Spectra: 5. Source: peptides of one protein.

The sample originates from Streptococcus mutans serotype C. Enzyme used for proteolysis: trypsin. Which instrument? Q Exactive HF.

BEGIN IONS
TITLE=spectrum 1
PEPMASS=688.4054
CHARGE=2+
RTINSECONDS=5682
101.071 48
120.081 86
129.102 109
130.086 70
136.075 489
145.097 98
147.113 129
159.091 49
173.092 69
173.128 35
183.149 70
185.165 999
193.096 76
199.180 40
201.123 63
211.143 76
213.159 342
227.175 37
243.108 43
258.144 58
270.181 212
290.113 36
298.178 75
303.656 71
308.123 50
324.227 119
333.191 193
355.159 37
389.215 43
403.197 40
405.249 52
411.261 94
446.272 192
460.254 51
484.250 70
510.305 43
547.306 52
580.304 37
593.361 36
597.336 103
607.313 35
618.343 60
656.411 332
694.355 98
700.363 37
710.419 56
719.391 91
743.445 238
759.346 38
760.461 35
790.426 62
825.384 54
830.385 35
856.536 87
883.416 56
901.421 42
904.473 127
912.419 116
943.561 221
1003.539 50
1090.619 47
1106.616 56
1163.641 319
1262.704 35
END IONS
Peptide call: IVGYSISPILWK - 0.99
Ion assignments: y1 (147.113) | y2 (333.191) | y3 (446.272) | y5 (656.411) | y6 (743.445) | y7 (856.536) | y8 (943.561) | y9 (1106.616) | y10 (1163.641) | y11 (1262.704) | b2 (213.159) | b3 (270.181) | y1-H2O (129.102) | y1-NH3 (130.086) | a2 (185.165) | internal-SI-CO (173.128) | internal-PI-CO (183.149) | internal-IL-CO (199.180) | internal-SI (201.123) | internal-PI (211.143) | internal-IL (227.175) | internal-GYS-H2O (290.113) | internal-ISP (298.178) | internal-GYS (308.123) | internal-PIL (324.227) | internal-ISPI (411.261) | internal-PILW (510.305) | immonium Y (136.075) | immonium W (159.091)

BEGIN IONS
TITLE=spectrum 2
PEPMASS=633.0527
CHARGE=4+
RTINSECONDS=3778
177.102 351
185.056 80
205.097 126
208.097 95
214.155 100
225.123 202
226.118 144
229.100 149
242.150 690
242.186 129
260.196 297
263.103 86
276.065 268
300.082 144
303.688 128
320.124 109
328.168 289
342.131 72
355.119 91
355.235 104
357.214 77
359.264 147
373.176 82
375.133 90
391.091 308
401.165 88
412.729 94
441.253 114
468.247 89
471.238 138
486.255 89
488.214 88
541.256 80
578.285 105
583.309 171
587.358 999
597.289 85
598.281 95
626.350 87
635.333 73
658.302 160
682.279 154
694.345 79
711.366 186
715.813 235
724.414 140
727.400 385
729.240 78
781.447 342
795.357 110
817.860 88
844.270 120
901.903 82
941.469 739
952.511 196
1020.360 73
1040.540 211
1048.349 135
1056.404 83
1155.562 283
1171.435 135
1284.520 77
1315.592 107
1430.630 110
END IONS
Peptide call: IQIKDEPAGFDC[Carbamidomethyl]DVC[Carbamidomethyl]GHPMVIK - 0.99
Ion assignments: y2 (260.196) | y3 (359.264) | y5 (587.358) | y6 (724.414) | y7 (781.447) | y8 (941.469) | y8++ (471.238) | y9 (1040.540) | y10 (1155.562) | y10++ (578.285) | y11 (1315.592) | y11++ (658.302) | y12 (1430.630) | y12++ (715.813) | y14++ (817.860) | y16++ (901.903) | b2 (242.150) | b3 (355.235) | b6 (727.400) | b7++ (412.729) | b9 (952.511) | y2-H2O (242.186) | b2-NH3 (225.123) | b9-NH3++ (468.247) | a2 (214.155) | internal-GF-CO (177.102) | internal-GF (205.097) | internal-PAG (226.118) | internal-PM (229.100) | internal-FD (263.103) | internal-DC[Carbamidomethyl] (276.065) | internal-GFD (320.124) | internal-PMV (328.168) | internal-DEP (342.131) | internal-C[Carbamidomethyl]GH (355.119) | internal-IKD (357.214) | internal-C[Carbamidomethyl]DV (375.133) | internal-DC[Carbamidomethyl]D (391.091) | internal-PMVI (441.253) | internal-IKDE (486.255) | internal-PAGFD (488.214)

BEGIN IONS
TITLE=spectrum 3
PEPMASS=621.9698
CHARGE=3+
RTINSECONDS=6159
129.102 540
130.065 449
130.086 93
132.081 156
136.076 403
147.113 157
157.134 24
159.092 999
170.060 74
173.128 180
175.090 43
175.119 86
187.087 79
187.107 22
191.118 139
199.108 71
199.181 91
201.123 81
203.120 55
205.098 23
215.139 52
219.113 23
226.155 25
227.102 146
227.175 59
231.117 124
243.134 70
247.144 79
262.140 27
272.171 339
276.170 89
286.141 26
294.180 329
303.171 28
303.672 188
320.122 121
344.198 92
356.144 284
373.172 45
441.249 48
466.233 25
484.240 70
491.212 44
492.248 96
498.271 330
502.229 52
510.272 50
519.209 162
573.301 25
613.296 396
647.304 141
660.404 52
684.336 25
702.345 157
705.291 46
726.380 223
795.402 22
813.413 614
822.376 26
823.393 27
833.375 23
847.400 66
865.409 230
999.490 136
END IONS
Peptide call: AFKPEEYWSIDGFFK - 0.99
Ion assignments: y1 (147.113) | y2 (294.180) | y3 (441.249) | y4 (498.271) | y5 (613.296) | y6 (726.380) | y7 (813.413) | y8 (999.490) | y13++ (823.393) | b2 (219.113) | b5 (573.301) | b6 (702.345) | b7 (865.409) | y1-H2O (129.102) | y1-NH3 (130.086) | y2-H2O (276.170) | y7-H2O (795.402) | b6-H2O (684.336) | b7-H2O (847.400) | a2 (191.118) | internal-SI-CO (173.128) | internal-PE-CO (199.108) | internal-SI (201.123) | internal-GF (205.098) | internal-KP (226.155) | internal-PE (227.102) | internal-IDG (286.141) | internal-DGF (320.122) | internal-PEE (356.144) | internal-SIDG (373.172) | internal-KPEE (484.240) | internal-WSID (502.229) | internal-PEEY (519.209) | internal-PEEYW (705.291) | immonium Y (136.076) | immonium W (159.092)

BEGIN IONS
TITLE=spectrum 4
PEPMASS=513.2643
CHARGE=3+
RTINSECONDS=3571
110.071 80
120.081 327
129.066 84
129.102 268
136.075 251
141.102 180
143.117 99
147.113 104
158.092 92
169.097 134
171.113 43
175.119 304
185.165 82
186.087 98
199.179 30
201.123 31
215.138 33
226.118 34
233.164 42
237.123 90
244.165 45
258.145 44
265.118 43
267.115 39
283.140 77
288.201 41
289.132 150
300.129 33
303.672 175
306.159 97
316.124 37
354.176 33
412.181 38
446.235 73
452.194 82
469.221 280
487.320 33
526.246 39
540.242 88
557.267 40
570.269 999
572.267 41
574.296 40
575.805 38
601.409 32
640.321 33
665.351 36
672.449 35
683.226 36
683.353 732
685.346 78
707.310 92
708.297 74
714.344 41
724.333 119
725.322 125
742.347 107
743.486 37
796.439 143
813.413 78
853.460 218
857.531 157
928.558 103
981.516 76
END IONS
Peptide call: LGSNGQQGLITYMR - 0.99
Ion assignments: y1 (175.119) | y2 (306.159) | y3 (469.221) | y4 (570.269) | y5 (683.353) | y6 (796.439) | y7 (853.460) | y8 (981.516) | b2 (171.113) | b3 (258.145) | b6 (557.267) | b8 (742.347) | y1-NH3 (158.092) | y2-NH3 (289.132) | y3-NH3 (452.194) | b4-H2O (354.176) | b5-NH3 (412.181) | b6-NH3 (540.242) | b8-H2O (724.333) | b8-NH3 (725.322) | a2 (143.117) | internal-GQ (186.087) | internal-IT (215.138) | internal-TY-CO (237.123) | internal-TY (265.118) | internal-NGQ (300.129) | internal-GSNG (316.124) | immonium Y (136.075)

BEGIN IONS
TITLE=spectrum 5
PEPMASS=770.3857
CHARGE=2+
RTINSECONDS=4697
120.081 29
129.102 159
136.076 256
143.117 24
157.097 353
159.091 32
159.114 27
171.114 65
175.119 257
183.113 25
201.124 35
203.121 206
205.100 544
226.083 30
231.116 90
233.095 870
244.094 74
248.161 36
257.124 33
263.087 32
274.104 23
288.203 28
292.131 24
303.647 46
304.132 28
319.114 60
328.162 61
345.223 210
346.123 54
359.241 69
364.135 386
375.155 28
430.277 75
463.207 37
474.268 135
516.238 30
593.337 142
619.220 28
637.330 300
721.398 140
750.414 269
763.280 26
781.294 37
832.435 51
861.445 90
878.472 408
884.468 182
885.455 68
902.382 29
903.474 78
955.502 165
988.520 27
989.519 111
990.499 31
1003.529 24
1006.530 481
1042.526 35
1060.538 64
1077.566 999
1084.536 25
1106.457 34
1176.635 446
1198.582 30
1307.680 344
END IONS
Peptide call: TMMVAQQLYEGIR - 0.99
Ion assignments: y1 (175.119) | y2 (288.203) | y3 (345.223) | y4 (474.268) | y5 (637.330) | y6 (750.414) | y7 (878.472) | y8 (1006.530) | y9 (1077.566) | y10 (1176.635) | y11 (1307.680) | b2 (233.095) | b3 (364.135) | b4 (463.207) | y7-NH3 (861.445) | y8-H2O (988.520) | y9-NH3 (1060.538) | b3-H2O (346.123) | a2 (205.100) | internal-VA-CO (143.117) | internal-VA (171.114) | internal-MV-CO (203.121) | internal-MV (231.116) | internal-QQ (257.124) | internal-MM (263.087) | internal-AQQ (328.162) | immonium Y (136.076)
Likely co-fragmented peptide: QDYSSAELSENEAYQYAAIR, 3+, precursor 770.02. Ions: b2 (244.094) | y3 (359.241) | y4 (430.277) | y5 (593.337) | y6 (721.398) | b7 (781.294) | y8 (955.502) | y9 (1084.536) | y10 (1198.582)

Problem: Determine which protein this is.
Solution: DNA topoisomerase 1 (topA, A0AAX1K4Q7).

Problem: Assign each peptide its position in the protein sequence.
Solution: IVGYSISPILWK (163-174), AFKPEEYWSIDGFFK (202-216), TMMVAQQLYEGIR (292-304), LGSNGQQGLITYMR (305-318), IQIKDEPAGFDCDVCGHPMVIK (579-600).

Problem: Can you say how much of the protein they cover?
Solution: 76 of 705 amino acid residues (11%).